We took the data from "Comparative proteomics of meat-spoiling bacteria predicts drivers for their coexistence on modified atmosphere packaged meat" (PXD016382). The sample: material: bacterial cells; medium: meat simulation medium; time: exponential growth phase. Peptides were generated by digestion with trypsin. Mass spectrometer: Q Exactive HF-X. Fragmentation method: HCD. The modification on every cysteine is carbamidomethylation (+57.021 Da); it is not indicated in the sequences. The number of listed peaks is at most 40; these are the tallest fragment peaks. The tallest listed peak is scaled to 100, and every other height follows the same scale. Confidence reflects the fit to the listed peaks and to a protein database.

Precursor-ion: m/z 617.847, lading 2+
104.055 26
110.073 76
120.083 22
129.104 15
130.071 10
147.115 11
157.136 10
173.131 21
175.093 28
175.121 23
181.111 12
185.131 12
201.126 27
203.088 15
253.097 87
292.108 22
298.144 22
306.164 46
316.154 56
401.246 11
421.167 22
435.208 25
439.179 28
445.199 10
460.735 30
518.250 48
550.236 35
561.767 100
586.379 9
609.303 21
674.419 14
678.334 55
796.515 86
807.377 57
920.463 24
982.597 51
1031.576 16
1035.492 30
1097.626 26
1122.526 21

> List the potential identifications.
HDWPIAILNR, 99%

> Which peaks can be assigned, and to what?
253.097 b2, 796.515 y7, 110.073 immonium H, 316.154 b5-18^2, 982.597 y8, 439.179 b3, 1097.626 y9, 175.121 y1, 421.167 b3-18, 586.379 y5

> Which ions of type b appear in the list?
b2 and b3.

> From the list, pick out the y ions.
y1, y5, y7, y8 and y9.

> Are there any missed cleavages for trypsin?
None present.